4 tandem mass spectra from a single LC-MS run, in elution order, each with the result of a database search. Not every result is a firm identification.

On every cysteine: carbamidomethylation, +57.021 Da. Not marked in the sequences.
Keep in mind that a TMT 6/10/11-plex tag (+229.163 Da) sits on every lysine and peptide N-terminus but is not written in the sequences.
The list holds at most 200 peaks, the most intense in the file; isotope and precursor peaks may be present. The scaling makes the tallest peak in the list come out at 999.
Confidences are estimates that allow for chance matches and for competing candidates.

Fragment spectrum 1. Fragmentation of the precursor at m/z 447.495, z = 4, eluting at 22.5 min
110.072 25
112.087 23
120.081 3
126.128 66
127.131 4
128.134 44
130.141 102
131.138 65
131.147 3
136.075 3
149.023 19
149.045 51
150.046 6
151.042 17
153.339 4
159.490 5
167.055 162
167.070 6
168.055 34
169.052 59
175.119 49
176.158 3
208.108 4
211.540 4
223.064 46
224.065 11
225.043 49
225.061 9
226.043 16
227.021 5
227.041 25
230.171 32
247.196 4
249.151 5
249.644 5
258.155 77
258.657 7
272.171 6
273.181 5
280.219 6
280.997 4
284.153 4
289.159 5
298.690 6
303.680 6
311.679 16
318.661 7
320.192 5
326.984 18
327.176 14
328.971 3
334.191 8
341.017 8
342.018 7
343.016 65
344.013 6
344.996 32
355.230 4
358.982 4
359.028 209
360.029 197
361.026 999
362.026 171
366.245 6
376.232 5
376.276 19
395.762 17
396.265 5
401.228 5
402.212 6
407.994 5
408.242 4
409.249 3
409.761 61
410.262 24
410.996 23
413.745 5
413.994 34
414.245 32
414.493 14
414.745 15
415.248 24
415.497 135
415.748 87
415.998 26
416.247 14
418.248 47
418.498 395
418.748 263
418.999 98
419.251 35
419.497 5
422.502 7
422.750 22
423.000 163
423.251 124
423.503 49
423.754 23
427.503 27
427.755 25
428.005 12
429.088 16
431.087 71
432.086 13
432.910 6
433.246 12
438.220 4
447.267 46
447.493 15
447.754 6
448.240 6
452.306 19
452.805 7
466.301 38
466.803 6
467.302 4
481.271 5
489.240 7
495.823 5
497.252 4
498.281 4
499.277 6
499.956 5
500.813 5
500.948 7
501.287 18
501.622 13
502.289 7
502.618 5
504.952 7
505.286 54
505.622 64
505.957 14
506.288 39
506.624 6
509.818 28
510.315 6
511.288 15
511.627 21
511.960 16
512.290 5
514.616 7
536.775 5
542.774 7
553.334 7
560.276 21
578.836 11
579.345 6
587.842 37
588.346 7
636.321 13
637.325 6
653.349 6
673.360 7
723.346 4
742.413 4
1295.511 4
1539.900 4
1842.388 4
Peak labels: Imm-R-NH3 (112.087); tag reporter (126.128); tag reporter (127.131); tag reporter (128.134); tag reporter (130.141); tag reporter (131.138); tag reporter (131.147); y1 (175.119); cleaved tag (230.171); y4-H2O 2+ (249.151); y4-NH3 2+ (249.644); y4 2+ (258.155); y4 2+ isotope (258.657); b3 2+ (366.245); y3-NH3 (401.228); b4 2+ (409.761); b4 2+ isotope (410.262); y3 (418.248); precursor-H3PO4 4+ (423.000); precursor-H3PO4 4+ isotope (423.251); precursor-H3PO4 4+ 2nd isotope (423.503); precursor-H3PO4 4+ 3rd isotope (423.754); precursor 4+ (447.493); b5 2+ (466.301); b5 2+ isotope (466.803); b5 2+ 2nd isotope (467.302); y4-NH3 (498.281); b6-H2O 2+ (500.813); b6 2+ (509.818); b6 2+ isotope (510.315); b7 2+ (553.334); b8-H3PO4 2+ (587.842); b8-H3PO4 2+ isotope (588.346)
Putative peptide: KSGSISSS[+79.9663]PSRR
Probability: 65%
Could also be: KSGSISS[+79.9663]SPSRR - 20%; none of these - 15%

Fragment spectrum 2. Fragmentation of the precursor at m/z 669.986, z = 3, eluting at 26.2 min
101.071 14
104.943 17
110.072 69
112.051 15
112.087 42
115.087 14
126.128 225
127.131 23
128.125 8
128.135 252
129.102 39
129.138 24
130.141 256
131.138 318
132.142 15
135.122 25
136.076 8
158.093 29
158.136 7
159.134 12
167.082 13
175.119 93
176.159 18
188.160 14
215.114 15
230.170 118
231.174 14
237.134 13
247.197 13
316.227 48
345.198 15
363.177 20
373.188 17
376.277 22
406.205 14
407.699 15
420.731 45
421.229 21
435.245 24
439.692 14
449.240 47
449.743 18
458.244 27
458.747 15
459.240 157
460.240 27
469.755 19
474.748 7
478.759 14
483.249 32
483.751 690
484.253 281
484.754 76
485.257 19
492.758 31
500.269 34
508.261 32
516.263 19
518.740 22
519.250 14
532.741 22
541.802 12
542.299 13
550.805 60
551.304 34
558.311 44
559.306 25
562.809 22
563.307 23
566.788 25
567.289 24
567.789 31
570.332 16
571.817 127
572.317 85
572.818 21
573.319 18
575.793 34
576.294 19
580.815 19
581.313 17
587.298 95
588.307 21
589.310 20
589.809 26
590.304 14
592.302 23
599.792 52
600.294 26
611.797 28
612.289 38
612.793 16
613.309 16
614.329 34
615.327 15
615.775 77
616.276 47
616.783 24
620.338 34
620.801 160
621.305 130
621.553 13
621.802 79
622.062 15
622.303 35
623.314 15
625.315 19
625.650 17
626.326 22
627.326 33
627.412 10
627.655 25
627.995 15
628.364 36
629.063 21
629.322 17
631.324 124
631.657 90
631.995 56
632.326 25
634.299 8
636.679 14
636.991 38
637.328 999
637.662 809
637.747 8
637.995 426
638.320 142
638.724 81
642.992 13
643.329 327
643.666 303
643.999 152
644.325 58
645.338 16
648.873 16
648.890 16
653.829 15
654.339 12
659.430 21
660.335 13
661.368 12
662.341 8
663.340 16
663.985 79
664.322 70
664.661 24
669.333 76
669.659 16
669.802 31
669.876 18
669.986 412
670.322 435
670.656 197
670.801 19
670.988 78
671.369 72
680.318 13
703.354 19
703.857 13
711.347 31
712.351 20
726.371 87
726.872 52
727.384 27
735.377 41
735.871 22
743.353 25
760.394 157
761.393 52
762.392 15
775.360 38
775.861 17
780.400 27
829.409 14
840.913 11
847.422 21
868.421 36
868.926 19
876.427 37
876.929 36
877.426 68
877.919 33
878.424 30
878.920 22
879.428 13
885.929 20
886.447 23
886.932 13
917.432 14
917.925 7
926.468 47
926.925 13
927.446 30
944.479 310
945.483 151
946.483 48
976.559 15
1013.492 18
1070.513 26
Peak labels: Imm-R-NH3 (112.087); tag reporter (126.128); tag reporter (127.131); tag reporter (128.125); tag reporter (128.135); tag reporter (129.138); tag reporter (130.141); tag reporter (131.138); tag reporter isotope (132.142); y1-NH3 (158.093); y1 (175.119); y2-NH3 (215.114); cleaved tag (230.170); cleaved tag isotope (231.174); y4 (406.205); b7 2+ (420.731); b7 2+ isotope (421.229); b8 2+ (449.240); b8 2+ isotope (449.743); b3 (459.240); b3 isotope (460.240); b9-H3PO4 2+ (483.751); b9-H3PO4 2+ isotope (484.253); b9-H3PO4 2+ 2nd isotope (484.754); b9-H3PO4 2+ 3rd isotope (485.257); b4 (516.263); b9 2+ (532.741); a5 (559.306); b11-H3PO4 2+ (575.793); b11-H3PO4 2+ isotope (576.294); b5 (587.298); b5 isotope (588.307); y6 (592.302); b11-H2O 2+ (615.775); b11-H2O 2+ isotope (616.276); b11-H2O 2+ 2nd isotope (616.783); precursor-H3PO4 3+ (637.328); precursor-H3PO4 3+ isotope (637.662); precursor-H3PO4 3+ 2nd isotope (637.995); y7-H2O (645.338); y14-H3PO4 2+ (662.341); y7 (663.340); precursor-H2O 3+ (663.985); precursor-H2O 3+ isotope (664.322); precursor-H2O 3+ 2nd isotope (664.661); precursor 3+ (669.986); precursor 3+ isotope (670.322); precursor 3+ 2nd isotope (670.656); precursor 3+ 3rd isotope (670.988); b14-H3PO4 2+ (703.354); b14-H3PO4 2+ isotope (703.857); y16-H3PO4 2+ (726.371); y16-H3PO4 2+ isotope (726.872); y8 (760.394); y8 isotope (761.393); y8 2nd isotope (762.392); y16 2+ (775.360); y16 2+ isotope (775.861); y9-H2O (829.409); y9 (847.422); b18-H3PO4 2+ (868.421); b18-H3PO4 2+ isotope (868.926); y10-H2O (926.468); y10-NH3 (927.446); y10 (944.479); y10 isotope (945.483); y10 2nd isotope (946.483); y11-H3PO4 (1013.492); y12-H3PO4 (1070.513)
Putative peptide: GGDGAPRGS[+79.9663]PSPASVSSGR
Probability: 99%

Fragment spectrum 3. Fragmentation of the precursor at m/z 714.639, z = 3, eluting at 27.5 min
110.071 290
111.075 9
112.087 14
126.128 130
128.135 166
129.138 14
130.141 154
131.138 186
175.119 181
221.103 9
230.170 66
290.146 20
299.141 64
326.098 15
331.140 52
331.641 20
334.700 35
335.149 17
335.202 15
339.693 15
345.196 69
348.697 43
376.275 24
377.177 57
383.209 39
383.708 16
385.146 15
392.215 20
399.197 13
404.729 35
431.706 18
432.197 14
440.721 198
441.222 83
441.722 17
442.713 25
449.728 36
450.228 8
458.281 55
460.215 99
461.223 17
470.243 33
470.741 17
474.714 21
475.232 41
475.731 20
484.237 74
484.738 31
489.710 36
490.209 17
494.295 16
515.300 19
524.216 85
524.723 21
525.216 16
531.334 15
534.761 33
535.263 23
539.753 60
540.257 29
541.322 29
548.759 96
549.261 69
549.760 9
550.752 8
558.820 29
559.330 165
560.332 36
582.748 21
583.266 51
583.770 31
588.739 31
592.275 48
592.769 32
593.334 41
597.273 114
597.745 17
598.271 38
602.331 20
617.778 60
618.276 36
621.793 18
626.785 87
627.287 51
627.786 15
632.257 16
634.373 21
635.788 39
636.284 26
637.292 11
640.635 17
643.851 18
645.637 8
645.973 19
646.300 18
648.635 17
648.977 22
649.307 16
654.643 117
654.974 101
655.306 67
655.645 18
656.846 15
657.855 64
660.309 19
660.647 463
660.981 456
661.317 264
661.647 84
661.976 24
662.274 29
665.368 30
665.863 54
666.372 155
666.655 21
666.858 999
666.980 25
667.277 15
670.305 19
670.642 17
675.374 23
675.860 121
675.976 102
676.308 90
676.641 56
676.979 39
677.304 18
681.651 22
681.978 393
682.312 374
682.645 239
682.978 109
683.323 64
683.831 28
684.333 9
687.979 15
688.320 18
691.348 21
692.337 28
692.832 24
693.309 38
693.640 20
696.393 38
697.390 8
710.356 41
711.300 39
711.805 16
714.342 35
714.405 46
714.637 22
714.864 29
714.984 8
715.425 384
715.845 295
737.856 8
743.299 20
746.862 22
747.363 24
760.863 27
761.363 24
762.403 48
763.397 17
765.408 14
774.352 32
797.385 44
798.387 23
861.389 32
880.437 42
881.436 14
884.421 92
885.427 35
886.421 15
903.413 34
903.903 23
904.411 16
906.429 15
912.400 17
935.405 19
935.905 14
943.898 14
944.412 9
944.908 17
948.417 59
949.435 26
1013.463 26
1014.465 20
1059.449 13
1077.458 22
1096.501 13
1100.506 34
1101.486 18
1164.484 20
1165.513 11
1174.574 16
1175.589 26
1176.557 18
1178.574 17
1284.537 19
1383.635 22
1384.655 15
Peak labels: Imm-H (110.071); Imm-H isotope (111.075); Imm-R-NH3 (112.087); tag reporter (126.128); tag reporter (128.135); tag reporter (129.138); tag reporter (130.141); tag reporter (131.138); y1 (175.119); cleaved tag (230.170); y2 (290.146); y5-CH4SO 2+ (299.141); y5 2+ (331.140); y5 2+ isotope (331.641); b4-H2O 2+ (339.693); b1 (345.196); b4 2+ (348.697); y3 (377.177); b5-H3PO4 2+ (383.209); b5-H3PO4 2+ isotope (383.708); b5 2+ (432.197); b6-H3PO4 2+ (440.721); b6-H3PO4 2+ isotope (441.222); b6-H3PO4 2+ 2nd isotope (441.722); y8-CH4SO 2+ (442.713); b2 (458.281); y4-CH4SO (460.215); y8 2+ (474.714); b7-H3PO4 2+ (484.237); b7-H3PO4 2+ isotope (484.738); b6 2+ (489.710); b6 2+ isotope (490.209); y4 (524.216); y4 isotope (525.216); a3 (531.334); b3-H2O (541.322); b8-H3PO4 2+ (548.759); b8-H3PO4 2+ isotope (549.261); b8-H3PO4 2+ 2nd isotope (549.760); y10-CH4SO 2+ (550.752); b3 (559.330); b3 isotope (560.332); y10 2+ (582.748); b8-H2O 2+ (588.739); b9-H3PO4 2+ (592.275); y5-CH4SO (597.273); b8 2+ (597.745); y5-CH4SO isotope (598.271); b9-H2O 2+ (632.257); b10-H3PO4 2+ (635.788); b10-H3PO4 2+ isotope (636.284); precursor-H3PO4 3+ (681.978); precursor-H3PO4 3+ isotope (682.312); precursor-H3PO4 3+ 2nd isotope (682.645); precursor-H3PO4 3+ 3rd isotope (682.978); b11-H3PO4 2+ (692.337); precursor-CH4SO 3+ (693.309); precursor-CH4SO 3+ isotope (693.640); b4 (696.393); b4 isotope (697.390); y6-CH4SO (710.356); precursor 3+ (714.637); y13-H3PO4 2+ (743.299); b12-H3PO4 2+ (760.863); b12-H3PO4 2+ isotope (761.363); b5-H3PO4 (765.408); y6 (774.352); y7-CH4SO (797.385); y7-CH4SO isotope (798.387); y7 (861.389); b6-H3PO4 (880.437); b6-H3PO4 isotope (881.436); y8-CH4SO (884.421); y8-CH4SO isotope (885.427); b15-H3PO4 2+ (935.405); b15-H3PO4 2+ isotope (935.905); y8 (948.417); y9-CH4SO (1013.463); y9-CH4SO isotope (1014.465); y9-H2O (1059.449); y9 (1077.458); b8-H3PO4 (1096.501); y10 (1164.484)
Putative peptide: DLTHS[+79.9663]DSESSLHM[+15.9949]SDR
Probability: 99%

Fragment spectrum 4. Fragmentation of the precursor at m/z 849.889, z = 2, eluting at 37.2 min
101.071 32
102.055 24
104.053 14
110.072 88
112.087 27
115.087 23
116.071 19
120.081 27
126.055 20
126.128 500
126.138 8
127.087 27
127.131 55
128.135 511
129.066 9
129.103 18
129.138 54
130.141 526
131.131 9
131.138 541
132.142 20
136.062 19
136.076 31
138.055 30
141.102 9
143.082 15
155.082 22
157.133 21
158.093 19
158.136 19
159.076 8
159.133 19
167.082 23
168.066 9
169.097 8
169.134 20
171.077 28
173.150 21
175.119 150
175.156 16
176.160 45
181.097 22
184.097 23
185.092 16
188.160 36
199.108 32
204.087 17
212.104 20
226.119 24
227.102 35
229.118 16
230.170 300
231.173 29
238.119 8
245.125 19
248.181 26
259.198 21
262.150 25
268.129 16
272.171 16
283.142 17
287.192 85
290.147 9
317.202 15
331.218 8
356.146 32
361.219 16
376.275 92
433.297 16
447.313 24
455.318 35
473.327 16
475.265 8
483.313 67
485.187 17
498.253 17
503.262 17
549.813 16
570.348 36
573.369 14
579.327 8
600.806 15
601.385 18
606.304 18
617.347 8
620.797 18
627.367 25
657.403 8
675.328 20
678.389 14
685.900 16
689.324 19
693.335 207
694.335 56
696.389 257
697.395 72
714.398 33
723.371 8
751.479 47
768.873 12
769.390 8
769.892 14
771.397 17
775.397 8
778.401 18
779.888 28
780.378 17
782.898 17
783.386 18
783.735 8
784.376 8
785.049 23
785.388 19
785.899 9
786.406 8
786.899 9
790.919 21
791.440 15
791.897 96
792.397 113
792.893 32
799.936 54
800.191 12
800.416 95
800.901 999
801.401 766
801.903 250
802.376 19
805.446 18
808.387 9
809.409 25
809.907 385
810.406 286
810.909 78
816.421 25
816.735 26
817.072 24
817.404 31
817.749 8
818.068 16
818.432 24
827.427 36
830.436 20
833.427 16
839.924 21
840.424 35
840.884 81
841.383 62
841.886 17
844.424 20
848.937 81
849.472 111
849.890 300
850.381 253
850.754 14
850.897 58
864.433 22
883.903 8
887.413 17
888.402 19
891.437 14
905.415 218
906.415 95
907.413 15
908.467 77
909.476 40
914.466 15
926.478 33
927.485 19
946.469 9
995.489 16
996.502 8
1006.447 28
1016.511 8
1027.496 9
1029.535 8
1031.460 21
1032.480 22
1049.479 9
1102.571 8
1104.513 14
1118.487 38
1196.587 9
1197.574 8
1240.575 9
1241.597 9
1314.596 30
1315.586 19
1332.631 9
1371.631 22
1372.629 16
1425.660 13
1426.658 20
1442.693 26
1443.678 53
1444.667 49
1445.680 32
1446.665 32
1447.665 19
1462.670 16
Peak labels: Imm-M (104.053); Imm-R-NH3 (112.087); tag reporter (126.128); tag reporter (127.131); tag reporter (128.135); tag reporter (129.138); tag reporter (130.141); tag reporter (131.131); tag reporter (131.138); tag reporter isotope (132.142); y1-NH3 (158.093); y1 (175.119); cleaved tag (230.170); cleaved tag isotope (231.173); y2-NH3 (245.125); a1 (259.198); y2 (262.150); b1 (287.192); y3 (361.219); a3 (455.318); y4 (475.265); b3 (483.313); b4 (570.348); y5 (606.304); b5 (627.367); y6-H2O (675.328); y6 (693.335); y6 isotope (694.335); b6-H3PO4 (696.389); b6-H3PO4 isotope (697.395); precursor-H3PO4 2+ (800.901); precursor-H3PO4 2+ isotope (801.401); precursor-H3PO4 2+ 2nd isotope (801.903); precursor-H2O 2+ (840.884); precursor-H2O 2+ isotope (841.383); precursor-H2O 2+ 2nd isotope (841.886); precursor 2+ (849.890); y8-H2O (887.413); y8 (905.415); y8 isotope (906.415); y8 2nd isotope (907.413); b8-H3PO4 (908.467); b8-H3PO4 isotope (909.476); b8 (1006.447); y10-H3PO4 (1031.460); y11-H3PO4 (1118.487); b11-H3PO4 (1240.575)
Putative peptide: GPVSGS[+79.9663]PDSMNVSR
Probability: 99%

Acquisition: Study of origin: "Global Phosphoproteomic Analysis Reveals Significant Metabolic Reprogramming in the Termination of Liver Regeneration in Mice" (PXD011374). The sample comes from Mus musculus. Liver lysed in 8 M urea, reduced, alkylated and trypsin-digested. Peptides TMT-labelled and pooled, fractionated by high-pH reverse-phase HPLC into 12 fractions, IMAC phosphopeptide enrichment, then LC-MS/MS on a Q Exactive Plus. Experimental condition: material: liver; extract: phosphopeptides (IMAC enrichment). Cleaved with trypsin. MS instrument: Q Exactive Plus | fragmentation: HCD.